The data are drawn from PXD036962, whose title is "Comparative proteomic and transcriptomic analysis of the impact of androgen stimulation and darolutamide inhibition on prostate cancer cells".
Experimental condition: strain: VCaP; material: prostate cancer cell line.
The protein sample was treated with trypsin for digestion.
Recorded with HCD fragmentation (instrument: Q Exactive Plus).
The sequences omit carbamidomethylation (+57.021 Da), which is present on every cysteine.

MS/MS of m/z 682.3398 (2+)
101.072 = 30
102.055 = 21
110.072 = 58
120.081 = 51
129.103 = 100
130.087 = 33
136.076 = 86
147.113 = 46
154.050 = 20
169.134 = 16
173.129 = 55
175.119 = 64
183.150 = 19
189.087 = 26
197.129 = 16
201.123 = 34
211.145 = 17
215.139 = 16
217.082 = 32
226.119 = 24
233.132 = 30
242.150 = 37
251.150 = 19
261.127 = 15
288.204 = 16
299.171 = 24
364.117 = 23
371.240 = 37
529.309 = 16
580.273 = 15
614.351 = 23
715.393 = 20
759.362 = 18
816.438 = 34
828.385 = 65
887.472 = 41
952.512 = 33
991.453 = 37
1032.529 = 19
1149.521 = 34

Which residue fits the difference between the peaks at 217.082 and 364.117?
The gap comes to 147.035. The residue that fits is methionine (M) with oxidation, residue mass 147.035.

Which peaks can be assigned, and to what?
102.06	Imm-E
175.12	y1
189.09	a2
217.08	b2
364.12	b3
529.31	y5
715.39	y6
816.44	y7
887.47	y8

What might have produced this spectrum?
SEM(ox)IATWSPAVR
Probability correct: 0.98